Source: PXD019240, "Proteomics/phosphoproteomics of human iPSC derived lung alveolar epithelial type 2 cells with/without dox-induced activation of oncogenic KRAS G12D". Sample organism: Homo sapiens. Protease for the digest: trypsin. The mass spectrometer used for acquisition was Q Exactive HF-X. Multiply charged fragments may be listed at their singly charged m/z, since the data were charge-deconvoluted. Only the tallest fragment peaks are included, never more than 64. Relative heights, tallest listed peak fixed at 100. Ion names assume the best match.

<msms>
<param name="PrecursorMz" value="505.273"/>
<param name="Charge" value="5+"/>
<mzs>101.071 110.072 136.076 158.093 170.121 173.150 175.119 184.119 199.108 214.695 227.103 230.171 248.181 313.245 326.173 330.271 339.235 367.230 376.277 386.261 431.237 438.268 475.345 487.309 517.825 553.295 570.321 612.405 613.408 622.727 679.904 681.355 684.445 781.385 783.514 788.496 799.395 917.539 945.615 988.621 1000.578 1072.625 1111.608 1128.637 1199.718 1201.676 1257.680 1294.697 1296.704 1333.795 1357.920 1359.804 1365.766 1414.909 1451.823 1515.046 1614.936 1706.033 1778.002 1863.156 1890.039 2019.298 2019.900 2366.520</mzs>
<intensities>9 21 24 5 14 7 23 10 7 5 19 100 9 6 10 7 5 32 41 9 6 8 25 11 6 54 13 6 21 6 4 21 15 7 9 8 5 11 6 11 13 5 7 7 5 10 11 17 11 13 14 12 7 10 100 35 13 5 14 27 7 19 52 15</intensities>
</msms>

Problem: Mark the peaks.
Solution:
- y1+ +R, 175.119
- y4+ +ANA, 431.237
- y5+ +K[TMT6plex], 788.496
- y6+ +E, 917.539
- b1+ +[TMT6plex]-H, 367.230
- b1++, 184.119
- b2+ +A, 438.268
- b3+ +D, 553.295
- b4+ +Q, 681.355
- b6+ +YK[TMT6plex], 1201.676
- y1-NH3+, 158.093
- y7-CH4SO+, 1000.578
- y8-CH4SO+, 1128.637
- y9-CH4SO+, 1257.680
- y10-CH4SO+, 1614.936
- y11-CH4SO+, 1778.002
- a1+, 339.235
- imm(Q), 101.071
- imm(H), 110.072
- imm(Y), 136.076
- tag ion, 230.171

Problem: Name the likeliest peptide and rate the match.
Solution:
1) [TMT6plex]-HADQYK[TMT6plex]EQM[Oxidation]EK[TMT6plex]ANAR (confidence 0.99)

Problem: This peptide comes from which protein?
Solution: Myosin-10 (MYH10, P35580), residues 1864 to 1878.

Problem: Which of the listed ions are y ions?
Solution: y1, y4, y5 and y6.

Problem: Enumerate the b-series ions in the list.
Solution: b1, b2, b3, b4 and b6.

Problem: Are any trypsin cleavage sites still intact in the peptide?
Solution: 2 found, after K6 and K11.